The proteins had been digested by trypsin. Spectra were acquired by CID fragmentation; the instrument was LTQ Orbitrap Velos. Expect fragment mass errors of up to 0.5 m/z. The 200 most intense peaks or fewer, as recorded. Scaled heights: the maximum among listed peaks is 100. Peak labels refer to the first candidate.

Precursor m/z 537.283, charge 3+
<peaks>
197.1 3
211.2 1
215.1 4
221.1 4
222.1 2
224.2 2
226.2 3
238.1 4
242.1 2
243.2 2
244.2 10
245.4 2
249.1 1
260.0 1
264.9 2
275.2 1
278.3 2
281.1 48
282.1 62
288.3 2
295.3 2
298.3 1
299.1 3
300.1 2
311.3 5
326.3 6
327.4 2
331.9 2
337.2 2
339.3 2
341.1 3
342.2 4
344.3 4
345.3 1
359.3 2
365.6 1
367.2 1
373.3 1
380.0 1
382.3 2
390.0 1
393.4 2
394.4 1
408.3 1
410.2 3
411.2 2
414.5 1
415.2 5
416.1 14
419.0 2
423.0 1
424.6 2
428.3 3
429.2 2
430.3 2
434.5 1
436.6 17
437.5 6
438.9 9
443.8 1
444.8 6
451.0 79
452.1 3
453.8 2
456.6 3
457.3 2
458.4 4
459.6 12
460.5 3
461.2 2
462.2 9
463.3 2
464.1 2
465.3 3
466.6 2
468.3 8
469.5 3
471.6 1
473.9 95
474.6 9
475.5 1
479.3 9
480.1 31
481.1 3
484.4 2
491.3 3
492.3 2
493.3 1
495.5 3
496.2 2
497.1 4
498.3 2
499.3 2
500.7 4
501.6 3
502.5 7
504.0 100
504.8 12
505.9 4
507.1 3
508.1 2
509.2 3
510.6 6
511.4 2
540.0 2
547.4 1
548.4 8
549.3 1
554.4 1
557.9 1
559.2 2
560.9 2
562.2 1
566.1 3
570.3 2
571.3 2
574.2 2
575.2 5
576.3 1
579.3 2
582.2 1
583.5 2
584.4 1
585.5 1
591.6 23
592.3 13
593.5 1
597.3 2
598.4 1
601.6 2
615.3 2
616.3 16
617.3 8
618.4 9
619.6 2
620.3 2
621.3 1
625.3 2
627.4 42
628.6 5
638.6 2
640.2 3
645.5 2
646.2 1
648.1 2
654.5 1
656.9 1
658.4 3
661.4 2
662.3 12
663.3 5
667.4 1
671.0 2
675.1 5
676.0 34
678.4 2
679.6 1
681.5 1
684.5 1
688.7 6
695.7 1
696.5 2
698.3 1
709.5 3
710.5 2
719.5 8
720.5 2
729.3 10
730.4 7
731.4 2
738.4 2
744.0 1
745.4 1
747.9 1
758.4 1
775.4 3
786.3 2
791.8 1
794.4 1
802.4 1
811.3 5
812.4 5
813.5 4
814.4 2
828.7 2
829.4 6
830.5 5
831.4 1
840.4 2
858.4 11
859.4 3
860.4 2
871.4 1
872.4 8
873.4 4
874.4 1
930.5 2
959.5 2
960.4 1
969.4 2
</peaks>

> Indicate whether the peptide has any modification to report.
Yes. What should be reported: a heavy SILAC label on K8 and a heavy SILAC label on R15.

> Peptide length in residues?
Its length is 15 residues.

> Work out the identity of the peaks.
y(3) +NYR(+10): 462.2
y(5) +SI: 662.3
y(6) +I: 775.4
y(7) +P: 872.4
y(7)++: 436.6
y(9)++ +SK(+8): 548.4
y(10)++ +S: 591.6
y(11)++ +A: 627.4
y(12)++ +P: 676.0
y(12)+++: 451.0
y(13)+++ +S: 480.1
b(8): 738.4
b(10)++ +PI: 474.6
y(11)-H2O++: 618.4
y(3) isotope: 463.3
y(5) isotope: 663.3
y(7) isotope: 873.4

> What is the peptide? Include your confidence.
- GDSPASSK(+8)PISINYR(+10) - near certain, 99%